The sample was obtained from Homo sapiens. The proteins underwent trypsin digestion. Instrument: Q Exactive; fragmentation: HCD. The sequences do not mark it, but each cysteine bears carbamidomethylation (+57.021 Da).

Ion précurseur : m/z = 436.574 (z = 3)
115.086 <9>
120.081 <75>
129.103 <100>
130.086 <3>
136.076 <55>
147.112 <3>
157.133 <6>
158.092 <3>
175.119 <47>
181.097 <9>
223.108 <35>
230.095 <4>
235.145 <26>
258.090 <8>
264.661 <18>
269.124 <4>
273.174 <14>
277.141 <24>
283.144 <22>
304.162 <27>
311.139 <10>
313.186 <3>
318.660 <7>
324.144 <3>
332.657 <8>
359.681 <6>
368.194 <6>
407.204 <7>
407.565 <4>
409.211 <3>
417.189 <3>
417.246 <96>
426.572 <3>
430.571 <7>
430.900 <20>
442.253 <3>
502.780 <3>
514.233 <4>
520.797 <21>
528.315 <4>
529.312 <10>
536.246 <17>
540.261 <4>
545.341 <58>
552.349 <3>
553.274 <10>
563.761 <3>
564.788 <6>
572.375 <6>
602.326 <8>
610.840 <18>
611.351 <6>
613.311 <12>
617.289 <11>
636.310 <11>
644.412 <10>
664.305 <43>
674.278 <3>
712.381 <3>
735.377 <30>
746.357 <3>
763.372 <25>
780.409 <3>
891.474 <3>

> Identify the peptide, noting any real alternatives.
SYREQVKIER, probability 99%

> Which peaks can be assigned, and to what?
Imm-Y (136.076); y1-NH3 (158.092); y1 (175.119); a2 (223.108); y4-NH3++ (264.661); y4++ (273.174); y2 (304.162); b5-NH3++ (324.144); b5++ (332.657); b3 (407.204); y9+++ (407.565); y3 (417.246); p-H2O+++ (430.571); p-NH3+++ (430.900); y7-H2O++ (442.253); b8++ (502.780); y8-NH3++ (520.797); y4-NH3 (528.315); y8++ (529.312); b4 (536.246); y4 (545.341); y9-NH3++ (602.326); y9++ (610.840); a5 (636.310); y5 (644.412); b5 (664.305); a6 (735.377); b6 (763.372); b7 (891.474)